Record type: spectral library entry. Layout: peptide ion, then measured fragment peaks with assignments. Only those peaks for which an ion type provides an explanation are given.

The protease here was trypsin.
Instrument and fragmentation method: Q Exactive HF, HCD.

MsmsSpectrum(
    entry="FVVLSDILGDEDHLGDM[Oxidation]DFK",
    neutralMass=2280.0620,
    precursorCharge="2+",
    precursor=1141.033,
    mz=[110.071, 120.081, 129.102, 130.086, 147.112, 276.170, 286.138, 294.180, 409.207, 492.243, 556.244, 633.358, 661.356, 664.290, 728.291, 756.427, 774.435, 777.371, 841.374, 914.429, 978.432, 1109.031, 1158.499, 1222.497, 1376.530, 1394.546, 1443.638, 1507.633],
    y=[42, 100, 47, 17, 35, 10, 10, 69, 15, 16, 20, 11, 59, 26, 46, 17, 20, 16, 16, 25, 30, 13, 13, 15, 10, 55, 34, 36],
    label=["imm(H)", "imm(F)", "y1-H2O", "y1-NH3", "y1", "y2-H2O", "int(LGD)", "y2", "y3", "y4-CH4SO", "y4", "a6", "b6", "y6-CH4SO", "y6", "b7-H2O", "b7", "y7-CH4SO", "y7", "y8-CH4SO", "y8", "prec-CH4SO 2+", "y10-CH4SO", "y10", "y12-H2O", "y12", "y13-CH4SO", "y13"]
)
ID confidence: 0.99

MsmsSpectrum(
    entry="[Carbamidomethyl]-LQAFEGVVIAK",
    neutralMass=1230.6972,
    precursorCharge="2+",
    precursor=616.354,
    mz=[101.071, 102.055, 120.080, 129.102, 130.086, 143.117, 147.112, 171.112, 200.139, 201.123, 218.149, 256.166, 271.174, 286.140, 299.170, 331.233, 334.139, 370.208, 385.207, 405.175, 430.301, 433.206, 458.272, 522.298, 586.389, 703.346, 715.435, 862.502, 933.534, 1044.571, 1061.598],
    y=[5, 2, 10, 9, 4, 100, 8, 1, 2, 4, 9, 2, 2, 2, 12, 7, 3, 6, 1, 2, 7, 2, 5, 1, 5, 2, 3, 6, 11, 3, 3],
    label=["imm(Q)", "imm(E)", "imm(F)", "y1-H2O", "y1-NH3", "a1", "y1", "b1", "y2-H2O", "y2-NH3", "y2", "int(GVV)", "a2", "int(EGV)", "b2", "y3", "int(FEG)", "b3", "int(EGVV)", "int(AFEG)", "y4", "int(FEGV)", "y9-H2O 2+", "y10-H2O 2+", "y6", "b6", "y7", "y8", "y9", "y10-NH3", "y10"]
)
ID confidence: 0.90

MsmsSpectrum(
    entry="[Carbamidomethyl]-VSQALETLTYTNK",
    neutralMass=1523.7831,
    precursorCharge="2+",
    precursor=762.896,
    mz=[101.071, 102.055, 129.102, 130.086, 136.075, 147.112, 157.133, 172.107, 185.127, 187.143, 198.086, 200.101, 215.138, 216.097, 216.133, 226.118, 237.123, 243.143, 244.128, 261.155, 265.116, 287.133, 313.186, 345.176, 354.175, 362.202, 372.186, 400.215, 443.223, 507.254, 508.243, 525.265, 556.306, 608.302, 609.286, 626.311, 632.327, 739.394, 840.440, 951.466, 969.485, 1082.570, 1153.605, 1263.650, 1264.633, 1281.659, 1368.690],
    y=[10, 1, 100, 4, 5, 6, 3, 2, 3, 1, 2, 3, 2, 5, 9, 10, 1, 2, 12, 8, 2, 5, 2, 1, 11, 8, 6, 1, 12, 2, 1, 8, 2, 1, 1, 8, 2, 4, 8, 2, 8, 8, 8, 1, 3, 4, 4],
    label=["imm(Q)", "imm(E)", "a1", "y1-NH3", "imm(Y)", "y1", "int(AL-CO)", "int(QA-CO)", "int(AL)", "int(TL-CO)", "int(SQ-H2O)", "int(QA)", "int(TL)", "int(SQ)", "a2", "b2-H2O", "int(TY-CO)", "y2-H2O", "b2", "y2", "int(TY)", "int(SQA)", "int(QAL)", "y3-NH3", "b3-H2O", "y3", "b3", "int(SQAL)", "b4", "y4-H2O", "y4-NH3", "y4", "b5", "y5-H2O", "y5-NH3", "y5", "y11-H2O 2+", "y6", "y7", "y8-H2O", "y8", "y9", "y10", "y11-H2O", "b11", "y11", "y12"]
)
ID confidence: 0.85